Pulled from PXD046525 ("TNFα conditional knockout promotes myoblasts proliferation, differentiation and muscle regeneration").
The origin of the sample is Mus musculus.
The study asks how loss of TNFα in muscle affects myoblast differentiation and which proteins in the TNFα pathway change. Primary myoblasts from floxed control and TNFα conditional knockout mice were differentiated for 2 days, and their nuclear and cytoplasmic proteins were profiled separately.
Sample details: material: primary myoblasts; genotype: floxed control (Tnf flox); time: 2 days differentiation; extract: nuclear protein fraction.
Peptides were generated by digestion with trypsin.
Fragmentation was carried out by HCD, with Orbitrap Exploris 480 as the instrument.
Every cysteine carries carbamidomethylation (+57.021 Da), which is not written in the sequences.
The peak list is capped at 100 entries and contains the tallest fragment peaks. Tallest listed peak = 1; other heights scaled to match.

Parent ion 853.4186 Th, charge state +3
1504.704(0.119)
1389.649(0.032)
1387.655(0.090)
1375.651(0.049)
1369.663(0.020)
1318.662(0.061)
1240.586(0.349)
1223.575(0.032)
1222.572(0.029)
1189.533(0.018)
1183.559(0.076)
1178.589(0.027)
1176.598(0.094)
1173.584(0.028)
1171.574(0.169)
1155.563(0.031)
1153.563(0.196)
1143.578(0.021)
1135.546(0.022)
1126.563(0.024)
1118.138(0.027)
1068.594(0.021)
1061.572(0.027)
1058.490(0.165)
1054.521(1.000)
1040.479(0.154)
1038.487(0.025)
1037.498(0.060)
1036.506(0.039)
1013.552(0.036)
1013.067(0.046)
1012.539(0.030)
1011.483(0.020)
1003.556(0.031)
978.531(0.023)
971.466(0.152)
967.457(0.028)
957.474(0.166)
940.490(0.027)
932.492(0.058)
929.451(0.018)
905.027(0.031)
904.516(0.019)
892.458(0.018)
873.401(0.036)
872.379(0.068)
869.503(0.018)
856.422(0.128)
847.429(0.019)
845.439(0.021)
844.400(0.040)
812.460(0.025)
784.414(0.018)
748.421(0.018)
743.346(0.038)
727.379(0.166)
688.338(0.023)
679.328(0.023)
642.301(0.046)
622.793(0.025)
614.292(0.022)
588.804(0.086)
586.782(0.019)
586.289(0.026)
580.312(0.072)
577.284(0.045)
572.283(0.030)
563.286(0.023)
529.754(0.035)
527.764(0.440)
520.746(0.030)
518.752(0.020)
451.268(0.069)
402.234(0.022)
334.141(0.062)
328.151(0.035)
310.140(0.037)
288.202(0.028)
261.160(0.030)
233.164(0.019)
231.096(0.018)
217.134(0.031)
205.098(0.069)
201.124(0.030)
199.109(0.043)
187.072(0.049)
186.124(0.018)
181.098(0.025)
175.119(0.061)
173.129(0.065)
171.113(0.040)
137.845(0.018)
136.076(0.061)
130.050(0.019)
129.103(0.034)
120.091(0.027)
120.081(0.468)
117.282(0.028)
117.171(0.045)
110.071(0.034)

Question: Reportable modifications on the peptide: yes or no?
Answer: No modification to report.

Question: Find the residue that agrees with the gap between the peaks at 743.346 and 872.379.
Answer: Observed difference: 129.033. Matching residue: glutamate (E). Residue mass: 129.043.

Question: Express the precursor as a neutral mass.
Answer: 2557.234 Da; that is (m/z − 1.00728) times 3.

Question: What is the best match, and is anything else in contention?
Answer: GGNLYHTEVSLFGEPTEFEYLR
ID confidence: 90%
Next best: n/a

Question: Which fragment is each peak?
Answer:
mz,ion
110.071,imm(H)
120.081,imm(F)
136.076,imm(Y)
171.113,int PT-CO
173.129,int SL-CO
175.119,y1
181.098,int PT-H2O
187.072,int GE
199.109,int PT
201.124,int SL
205.098,int FG
231.096,int TE
233.164,int LF-CO
261.160,int LF
288.202,y2
310.140,int EPT-H2O
328.151,int EPT
334.141,int FGE
451.268,y3
518.752,y8-H2O^2
520.746,b10-H2O^2
527.764,y8^2
529.754,b10^2
563.286,y4-NH3
577.284,b11-H2O^2
580.312,y4
586.289,b11^2
642.301,b6
679.328,b13-H2O^2
688.338,b13^2
727.379,y5
743.346,b7
844.400,a8
856.422,y6
872.379,b8
957.474,y7
971.466,b9
1036.506,y8-H2O
1037.498,y8-NH3
1040.479,b10-H2O
1054.521,y8
1058.490,b10
1143.578,a11
1153.563,b11-H2O
1171.574,b11
1183.559,y9
1223.575,y10-NH3
1240.586,y10
1318.662,b12
1369.663,y11-H2O
1375.651,b13
1387.655,y11
1504.704,b14

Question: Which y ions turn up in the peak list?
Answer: y1, y2, y3, y4, y5, y6, y7, y8, y9, y10 and y11.

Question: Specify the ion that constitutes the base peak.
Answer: The peak at m/z 1054.521 comes from y8, that is, the last 8 residues (PTEFEYLR), charge 1+.